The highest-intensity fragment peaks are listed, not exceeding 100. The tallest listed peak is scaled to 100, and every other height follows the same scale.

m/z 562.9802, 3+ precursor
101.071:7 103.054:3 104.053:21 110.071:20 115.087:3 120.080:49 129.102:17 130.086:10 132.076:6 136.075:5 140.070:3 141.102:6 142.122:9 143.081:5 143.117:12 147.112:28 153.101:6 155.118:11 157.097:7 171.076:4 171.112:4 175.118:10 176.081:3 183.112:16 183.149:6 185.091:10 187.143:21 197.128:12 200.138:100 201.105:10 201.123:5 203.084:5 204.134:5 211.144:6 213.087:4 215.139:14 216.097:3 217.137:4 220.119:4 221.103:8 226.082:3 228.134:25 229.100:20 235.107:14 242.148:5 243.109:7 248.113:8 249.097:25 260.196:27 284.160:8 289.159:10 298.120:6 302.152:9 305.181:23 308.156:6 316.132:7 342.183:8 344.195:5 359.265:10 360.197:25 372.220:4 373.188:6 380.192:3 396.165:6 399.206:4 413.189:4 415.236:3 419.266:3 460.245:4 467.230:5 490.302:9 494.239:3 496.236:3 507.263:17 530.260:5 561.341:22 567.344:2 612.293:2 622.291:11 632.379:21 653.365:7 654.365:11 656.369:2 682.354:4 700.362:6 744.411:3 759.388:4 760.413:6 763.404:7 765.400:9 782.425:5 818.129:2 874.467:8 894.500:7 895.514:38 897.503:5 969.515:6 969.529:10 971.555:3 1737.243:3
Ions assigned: 147.112: y1, 260.196: y2, 359.265: y3, 490.302: y4, 561.341: y5, 632.379: y6, 874.467: y8, 215.139: b2, 530.260: b5, 700.362: b7, 129.102: y1-H2O, 130.086: y1-NH3, 197.128: b2-H2O, 284.160: b3-H2O, 682.354: b7-H2O, 187.143: a2, 298.120: int(SPM-H2O), 302.152: int(MLG), 316.132: int(SPM), 342.183: int(PML), 373.188: int(AAMV), 399.206: int(PMLG), 415.236: int(MLGL), 101.071: immonium Q, 104.053: immonium M
Candidate peptides:
1. ITSPMLGLNQAAMVLK 99%
Mass error: -1.2 ppm | Observed mass: 1685.919 Da | Order not shown by the fragments: I1-T2, S3-M5, L6-G7, N9-Q10

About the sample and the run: Digested with trypsin. The data come from Q Exactive. The software merged each recognised isotope cluster into one peak at charge 1.